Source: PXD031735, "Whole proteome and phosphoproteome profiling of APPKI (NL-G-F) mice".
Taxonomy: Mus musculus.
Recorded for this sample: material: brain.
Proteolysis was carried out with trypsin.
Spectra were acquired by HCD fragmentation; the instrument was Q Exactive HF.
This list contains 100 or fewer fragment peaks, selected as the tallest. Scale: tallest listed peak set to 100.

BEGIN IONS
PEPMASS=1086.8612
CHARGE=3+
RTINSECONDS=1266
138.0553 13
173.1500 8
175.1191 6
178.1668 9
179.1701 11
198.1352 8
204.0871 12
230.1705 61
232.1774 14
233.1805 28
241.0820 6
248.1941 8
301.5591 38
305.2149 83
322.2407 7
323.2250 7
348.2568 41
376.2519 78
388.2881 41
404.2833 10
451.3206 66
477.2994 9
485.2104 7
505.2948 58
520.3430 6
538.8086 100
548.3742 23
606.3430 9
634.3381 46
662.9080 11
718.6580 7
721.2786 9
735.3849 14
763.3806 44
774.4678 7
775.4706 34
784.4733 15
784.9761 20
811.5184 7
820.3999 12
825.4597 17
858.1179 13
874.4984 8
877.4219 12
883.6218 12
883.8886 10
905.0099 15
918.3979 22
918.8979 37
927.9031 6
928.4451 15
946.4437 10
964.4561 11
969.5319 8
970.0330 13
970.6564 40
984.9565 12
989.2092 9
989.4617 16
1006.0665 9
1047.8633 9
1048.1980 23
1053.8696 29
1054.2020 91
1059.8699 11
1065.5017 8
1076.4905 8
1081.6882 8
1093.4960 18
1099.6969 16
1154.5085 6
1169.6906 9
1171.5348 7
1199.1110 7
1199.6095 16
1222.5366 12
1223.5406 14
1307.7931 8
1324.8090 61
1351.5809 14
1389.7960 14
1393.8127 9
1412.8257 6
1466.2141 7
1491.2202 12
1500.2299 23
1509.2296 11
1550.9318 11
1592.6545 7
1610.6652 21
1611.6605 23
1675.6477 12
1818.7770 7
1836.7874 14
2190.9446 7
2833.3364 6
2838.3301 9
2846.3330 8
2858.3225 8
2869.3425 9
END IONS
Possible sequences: {"(tmtpro)-AEEEGGSEEEGSDRS(ph)PQESK(tmtpro)K(tmtpro) at M+1": "99%"}
PTMs: a TMTpro tag on the N-terminus, phosphorylation on S15, a TMTpro tag on K20 and a TMTpro tag on K21
Chemical formula: C112[13C]21H217N30[15N]6O55P
Calculated monoisotopic mass: 3256.5554 Da
Share of listed intensity explained: 56%
Bonds covered: 17 of 20
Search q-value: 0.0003
Protein match: Neurofilament medium polypeptide (Nefm, P08553)
Position in protein: 709-729
Protein's organism: Mus musculus
Observed mass: 3257.562 Da (M+1 peak)
Identified fragments:
ion	m/z
parent-H3PO4^3 13C	1054.2020
intact tag	305.2149
b1	376.2519
y1	451.3206
y6	1324.8090
b2	505.2948
b3	634.3381
b4	763.3806
a1	348.2568
y3	970.6564
b15-H3PO4^2 13C	918.8979
y8-H3PO4^2	775.4706
parent-H3PO4^3	1053.8696
b13 13C	1611.6605
b15-H3PO4^2	918.3979
b13	1610.6652
b8	1093.4960
y4	1099.6969
y17-H3PO4^2 13C	1199.6095
y11-H3PO4^2	905.0099
b10	1351.5809
b9 13C	1223.5406
a4	735.3849
y12-H3PO4^2 13C	970.0330
b5	820.3999
b9	1222.5366
y2	883.6218
b6	877.4219
b7	964.4561
y6^2	662.9080
b7-H2O	946.4437
b14^2	883.8886
a3	606.3430
a2	477.2994
y4-H2O	1081.6882
y6-NH3	1307.7931
internal PQESK(tmtpro)	874.4984
a8	1065.5017
y12-H3PO4^2	969.5319
b13-H2O	1592.6545
y17-H3PO4^2	1199.1110
internal SK(tmtpro)	520.3430